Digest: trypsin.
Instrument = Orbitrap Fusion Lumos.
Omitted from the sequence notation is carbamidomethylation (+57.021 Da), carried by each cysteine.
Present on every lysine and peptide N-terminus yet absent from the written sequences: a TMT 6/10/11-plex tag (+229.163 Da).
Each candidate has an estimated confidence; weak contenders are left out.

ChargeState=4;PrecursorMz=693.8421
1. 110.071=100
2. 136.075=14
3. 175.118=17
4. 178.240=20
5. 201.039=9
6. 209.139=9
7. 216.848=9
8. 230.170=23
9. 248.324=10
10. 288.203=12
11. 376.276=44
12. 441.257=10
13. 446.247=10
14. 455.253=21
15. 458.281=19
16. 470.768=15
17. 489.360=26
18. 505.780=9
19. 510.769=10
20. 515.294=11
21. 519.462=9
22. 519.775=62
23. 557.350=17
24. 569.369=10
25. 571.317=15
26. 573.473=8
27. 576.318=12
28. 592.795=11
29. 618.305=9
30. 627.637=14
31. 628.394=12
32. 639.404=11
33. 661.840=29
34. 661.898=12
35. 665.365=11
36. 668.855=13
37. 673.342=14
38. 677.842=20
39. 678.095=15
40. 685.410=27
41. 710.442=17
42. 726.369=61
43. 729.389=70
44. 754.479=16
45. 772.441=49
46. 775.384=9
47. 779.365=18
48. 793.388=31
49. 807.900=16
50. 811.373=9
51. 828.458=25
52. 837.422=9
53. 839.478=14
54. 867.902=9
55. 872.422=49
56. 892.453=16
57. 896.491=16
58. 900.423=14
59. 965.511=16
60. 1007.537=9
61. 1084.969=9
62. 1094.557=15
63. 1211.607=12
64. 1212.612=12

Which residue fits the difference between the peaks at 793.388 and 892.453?
Delta = 99.065; match: valine (V) (residue mass 99.068).

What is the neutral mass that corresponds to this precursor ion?
Taking the proton mass 1.00728 off the m/z and then multiplying by 4 gives 2771.339 Da.

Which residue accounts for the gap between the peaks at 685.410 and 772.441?
Spacing 87.031 -> serine (S), residue mass 87.032.

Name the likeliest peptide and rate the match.
EVVAGSHELGQDYEHVTM(+15.99)LQER [0.99]

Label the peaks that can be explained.
110.071 [immonium H], 729.389 [y6-CH4SO+], 519.775 [b8++], 726.369 [b12++], 872.422 [b14++], 772.441 [b6+], 793.388 [y6+], 685.410 [b5+], 828.458 [y7-CH4SO+], 230.170 [whole tag], 455.253 [b7++], 677.842 [parent-CH4SO++++], 458.281 [b2+], 779.365 [y13-CH4SO++], 175.118 [y1+], 557.350 [b3+], 807.900 [b13++], 965.511 [y8-CH4SO+], 892.453 [y7+], 1094.557 [y9-CH4SO+], 678.095 [parent-CH4SO++++ M+1], 627.637 [b15+++], 136.075 [immonium Y], 668.855 [b11++], 576.318 [b9++], 446.247 [b7-H2O++], 510.769 [b8-H2O++], 775.384 [y6-H2O+], 867.902 [y14++], 811.373 [y13++]

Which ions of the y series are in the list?
y1, y6, y7, y13 and y14.

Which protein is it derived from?
Spectrin beta chain (SPTBN1, A0ABI7VRP5), residues 1705 to 1726.

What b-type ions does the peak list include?
b2, b3, b5, b6, b7, b8, b9, b11, b12, b13, b14 and b15.